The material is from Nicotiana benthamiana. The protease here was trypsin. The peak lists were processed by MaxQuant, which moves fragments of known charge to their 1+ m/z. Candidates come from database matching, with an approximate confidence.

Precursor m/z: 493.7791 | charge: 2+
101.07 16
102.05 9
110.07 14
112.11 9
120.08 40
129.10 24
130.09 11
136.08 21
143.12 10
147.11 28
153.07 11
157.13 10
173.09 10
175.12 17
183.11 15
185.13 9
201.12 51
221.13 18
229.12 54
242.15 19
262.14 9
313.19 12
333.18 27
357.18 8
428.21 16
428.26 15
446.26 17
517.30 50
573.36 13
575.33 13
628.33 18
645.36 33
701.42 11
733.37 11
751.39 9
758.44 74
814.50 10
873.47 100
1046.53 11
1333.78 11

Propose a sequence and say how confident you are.
IDLQAIADK, 0.99

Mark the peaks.
Imm-Q = 101.07 | y1-H2O+ = 129.10 | y1-NH3+ = 130.09 | y1+ = 147.11 | internal-AI-CO = 157.13 | internal-AI = 185.13 | a2+ = 201.12 | b2+ = 229.12 | internal-LQ = 242.15 | y2+ = 262.14 | internal-LQA = 313.19 | y3+ = 333.18 | internal-DLQ = 357.18 | internal-DLQA = 428.21 | y4+ = 446.26 | y5+ = 517.30 | y6-NH3+ = 628.33 | y6+ = 645.36 | y7+ = 758.44 | y8+ = 873.47

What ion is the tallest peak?
The peak at m/z 873.47 comes from y8+, that is, the last 8 residues (DLQAIADK), charge 1+.